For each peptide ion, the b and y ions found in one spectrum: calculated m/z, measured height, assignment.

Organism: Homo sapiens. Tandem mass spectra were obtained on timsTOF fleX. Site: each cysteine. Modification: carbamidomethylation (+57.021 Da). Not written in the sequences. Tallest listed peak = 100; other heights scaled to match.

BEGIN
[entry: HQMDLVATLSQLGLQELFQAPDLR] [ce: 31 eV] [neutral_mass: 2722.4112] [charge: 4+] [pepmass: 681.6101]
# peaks
286.1635   56 [y5 2+] | 288.2030   27 [y2]
350.1928   36 [y6 2+] | 362.6760   52 [b6 2+]
403.2299   44 [y3] | 423.7271   54 [y7 2+]
448.7184   33 [b8 2+] | 500.2827   74 [y4]
505.2604   40 [b9 2+] | 512.1922   27 [b4]
548.7764   83 [b10 2+] | 571.3198   63 [y5]
612.8057   55 [b11 2+] | 625.2762   29 [b5]
669.3477   38 [b12 2+] | 693.8724   49 [y12 2+]
697.8585   40 [b13 2+] | 699.3784   100 [y6]
724.3447   97 [b6] | 750.4145   68 [y13 2+]
754.4005   44 [b14 2+] | 795.3818   69 [b7]
814.4437   40 [y14 2+] | 818.4298   25 [b15 2+]
846.4468   70 [y7] | 857.9598   69 [y15 2+]
882.9511   63 [b16 2+] | 896.4294   35 [b8]
914.5018   16 [y16 2+] | 939.4931   17 [b17 2+]
959.5309   52 [y8] | 1000.5442   20 [y18 2+]
1009.5135   37 [b9] | 1088.5735   26 [y9]
1096.5455   23 [b10] | 1216.6321   27 [y10]
1224.6041   20 [b11] | 1499.8217   27 [y13]
END

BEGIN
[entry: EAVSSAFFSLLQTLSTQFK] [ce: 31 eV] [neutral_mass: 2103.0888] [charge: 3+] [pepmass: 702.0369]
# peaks
610.3195   100 [y5] | 723.4036   14 [y6]
824.4512   36 [y7] | 952.5098   35 [y8]
952.5118   16 [y17 2+] | 1039.5095   19 [b10]
1065.5939   24 [y9]
END

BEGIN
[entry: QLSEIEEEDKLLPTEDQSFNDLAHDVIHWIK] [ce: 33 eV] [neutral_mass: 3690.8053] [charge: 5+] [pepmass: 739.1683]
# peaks
571.3086   89 [b5] | 583.3351   35 [y4]
616.3510   73 [y10 2+] | 657.8248   61 [b11 2+]
696.4191   61 [y5] | 700.3512   85 [b6]
730.8859   49 [y12 2+] | 804.4201   90 [y13 2+]
813.4171   57 [b14 2+] | 829.3938   52 [b7]
847.9361   100 [y14 2+] | 910.5145   50 [y7]
911.9654   79 [y15 2+] | 969.4789   57 [y16 2+]
1047.5735   21 [y8] | 1084.5240   62 [y18 2+]
1133.0504   61 [y19 2+] | 1427.7264   44 [b12]
END

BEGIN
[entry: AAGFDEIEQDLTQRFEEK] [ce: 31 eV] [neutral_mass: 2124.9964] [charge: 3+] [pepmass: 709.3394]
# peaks
525.7825   60 [y8 2+] | 591.2409   89 [b6]
704.3250   57 [b7] | 711.8466   38 [y11 2+]
768.3887   59 [y12 2+] | 832.9099   37 [y13 2+]
890.4234   100 [y14 2+] | 992.4683   60 [y16 2+]
1165.5848   30 [y9]
END

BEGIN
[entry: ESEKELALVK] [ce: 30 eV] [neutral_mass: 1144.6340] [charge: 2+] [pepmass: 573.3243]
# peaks
359.2653   77 [y3] | 430.3024   41 [y4]
474.2195   41 [b4] | 543.3865   37 [y5]
603.2620   38 [b5] | 672.4291   50 [y6]
716.3461   44 [b6] | 787.3832   27 [b7]
800.5240   52 [y7] | 900.4673   100 [b8]
929.5666   61 [y8] | 999.5357   86 [b9]
END

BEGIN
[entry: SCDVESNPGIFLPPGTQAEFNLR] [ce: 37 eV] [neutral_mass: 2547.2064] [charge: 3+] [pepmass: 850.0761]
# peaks
363.0969   21 [b3] | 375.2007   16 [y6 2+]
439.2299   39 [y7 2+] | 462.1653   30 [b4]
489.7538   23 [y8 2+] | 518.2645   18 [y9 2+]
566.7909   24 [y10 2+] | 591.2079   13 [b5]
615.3173   100 [y11 2+] | 671.8593   24 [y12 2+]
678.2399   26 [b6] | 678.3569   19 [y5]
745.3936   18 [y13 2+] | 749.3940   20 [y6]
792.2828   17 [b7] | 830.4463   19 [y15 2+]
877.4526   26 [y7] | 878.9727   29 [y16 2+]
946.3571   27 [b9] | 978.5003   35 [y8]
979.5101   21 [y18 2+] | 1044.0315   14 [y19 2+]
1059.4412   29 [b10] | 1132.5746   23 [y10]
1206.5095   9 [b11] | 1229.6273   53 [y11]
1231.0945   26 [y22 2+] | 1319.5936   14 [b12]
1342.7114   9 [y12] | 1671.7683   3 [b16]
END

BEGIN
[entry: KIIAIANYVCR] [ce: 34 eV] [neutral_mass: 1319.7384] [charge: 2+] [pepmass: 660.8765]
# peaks
335.1496   24 [y2] | 355.2704   37 [b3]
426.3075   35 [b4] | 434.2180   26 [y3]
539.3915   36 [b5] | 597.2814   52 [y4]
610.4286   37 [b6] | 711.3243   41 [y5]
724.4716   35 [b7] | 782.3614   55 [y6]
895.4454   98 [y7] | 966.4825   100 [y8]
1079.5667   49 [y9] | 1192.6506   18 [y10]
END

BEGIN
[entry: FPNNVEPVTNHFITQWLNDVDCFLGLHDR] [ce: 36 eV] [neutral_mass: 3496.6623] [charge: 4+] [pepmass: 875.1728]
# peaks
290.1459   79 [y2] | 509.2504   59 [y8 2+]
572.2827   66 [b5] | 597.3104   24 [y5]
616.2980   100 [y10 2+] | 625.3016   83 [b11 2+]
698.8359   53 [b12 2+] | 701.3253   36 [b6]
710.3944   88 [y6] | 730.8330   38 [y12 2+]
755.3779   57 [b13 2+] | 805.9017   71 [b14 2+]
944.4440   72 [y15 2+] | 962.9706   43 [b16 2+]
1051.5099   74 [y17 2+] | 1132.5204   22 [y9]
1134.0476   58 [b19 2+] | 1183.5818   47 [b20 2+]
1249.5961   55 [b11]
END

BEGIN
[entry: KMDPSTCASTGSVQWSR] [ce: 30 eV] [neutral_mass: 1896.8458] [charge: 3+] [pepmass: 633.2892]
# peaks
448.2303   99 [y3] | 576.2889   100 [y4]
660.3021   73 [b6] | 675.3573   40 [y5]
762.3893   81 [y6] | 819.4108   59 [y7]
891.3699   40 [b8] | 920.4584   82 [y8]
978.4019   63 [b9] | 1007.4905   89 [y9]
1223.5031   84 [b12]
END

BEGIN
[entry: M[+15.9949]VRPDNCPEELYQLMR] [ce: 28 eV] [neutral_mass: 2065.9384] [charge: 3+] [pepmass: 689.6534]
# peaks
306.1594   42 [y2] | 308.1496   45 [b5 2+]
355.6863   71 [y5 2+] | 419.2435   52 [y3]
445.1864   67 [b7 2+] | 476.7497   83 [y7 2+]
541.2710   67 [y8 2+] | 547.3021   96 [y4]
558.2341   67 [b9 2+] | 589.7974   98 [y9 2+]
615.2919   73 [b5] | 622.7554   59 [b10 2+]
669.8127   80 [y10 2+] | 679.2974   100 [b11 2+]
710.3654   70 [y5] | 729.3348   77 [b6]
760.8290   39 [b12 2+] | 823.4495   45 [y6]
824.8583   37 [b13 2+] | 881.4004   44 [b14 2+]
889.3655   55 [b7] | 910.9246   53 [y14 2+]
946.9206   52 [b15 2+] | 952.4921   98 [y7]
1081.5347   17 [y8] | 1115.4608   23 [b9]
1178.5874   30 [y9] | 1244.5034   9 [b10]
1357.5875   21 [b11]
END

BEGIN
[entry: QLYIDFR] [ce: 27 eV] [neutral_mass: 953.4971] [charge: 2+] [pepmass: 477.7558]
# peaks
322.1874   65 [y2] | 405.2133   44 [b3]
437.2143   59 [y3] | 550.2984   60 [y4]
713.3617   100 [y5] | 826.4457   44 [y6]
END

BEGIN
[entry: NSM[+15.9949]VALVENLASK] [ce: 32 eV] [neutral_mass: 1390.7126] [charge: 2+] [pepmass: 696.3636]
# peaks
349.1176   39 [b3] | 448.1860   50 [b4]
519.2231   38 [b5] | 532.3090   32 [y5]
632.3073   78 [b6] | 661.3515   100 [y6]
731.3756   43 [b7] | 760.4199   62 [y7]
860.4182   30 [b8] | 873.5040   70 [y8]
944.5411   63 [y9] | 974.4612   21 [b9]
1043.6095   22 [y10] | 1087.5452   14 [b10]
1158.5823   7 [b11] | 1190.6449   14 [y11]
END

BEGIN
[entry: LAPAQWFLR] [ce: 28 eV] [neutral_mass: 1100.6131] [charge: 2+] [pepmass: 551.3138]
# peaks
288.2030   72 [y2] | 435.2714   55 [y3]
621.3508   53 [y4] | 667.3562   44 [b6]
749.4093   48 [y5] | 820.4464   100 [y6]
917.4992   83 [y7] | 988.5363   30 [y8]
END